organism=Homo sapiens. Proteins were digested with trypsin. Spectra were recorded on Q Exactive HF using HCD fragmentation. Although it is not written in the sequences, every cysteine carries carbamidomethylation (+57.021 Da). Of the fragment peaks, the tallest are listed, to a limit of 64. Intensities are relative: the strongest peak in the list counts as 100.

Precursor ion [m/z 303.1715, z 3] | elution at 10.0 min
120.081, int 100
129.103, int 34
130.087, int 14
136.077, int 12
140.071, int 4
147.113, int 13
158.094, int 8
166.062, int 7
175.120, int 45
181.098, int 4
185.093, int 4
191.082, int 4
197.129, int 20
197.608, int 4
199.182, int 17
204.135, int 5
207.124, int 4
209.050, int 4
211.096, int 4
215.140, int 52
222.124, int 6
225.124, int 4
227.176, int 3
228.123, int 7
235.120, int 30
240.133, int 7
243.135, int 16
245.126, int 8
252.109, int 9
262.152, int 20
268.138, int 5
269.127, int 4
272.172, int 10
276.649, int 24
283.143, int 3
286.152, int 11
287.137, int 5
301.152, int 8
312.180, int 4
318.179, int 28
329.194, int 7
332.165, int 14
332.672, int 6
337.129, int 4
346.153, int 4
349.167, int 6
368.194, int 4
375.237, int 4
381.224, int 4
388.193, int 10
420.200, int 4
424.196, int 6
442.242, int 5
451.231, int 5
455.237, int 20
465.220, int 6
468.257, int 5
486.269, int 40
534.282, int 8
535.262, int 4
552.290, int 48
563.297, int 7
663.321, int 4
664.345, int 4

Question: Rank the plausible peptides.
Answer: ILEPHNGK
Estimated confidence: 0.99

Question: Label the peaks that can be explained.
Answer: 129.103 -> y_1-H2O, 130.087 -> y_1-NH3, 147.113 -> y_1, 199.182 -> a_2, 204.135 -> y_2, 227.176 -> b_2, 228.123 -> y_4^2, 268.138 -> y_5-NH3^2, 276.649 -> y_5^2, 301.152 -> y_3-NH3, 318.179 -> y_3, 332.165 -> y_6-H2O^2, 455.237 -> y_4, 535.262 -> y_5-NH3, 552.290 -> y_5, 663.321 -> y_6-H2O

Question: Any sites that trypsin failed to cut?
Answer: No missed sites.

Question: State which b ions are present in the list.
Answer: b2.

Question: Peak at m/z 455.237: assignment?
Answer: The ion at m/z 455.237 is y_4, corresponding to the last 4 residues (HNGK), charge 1+.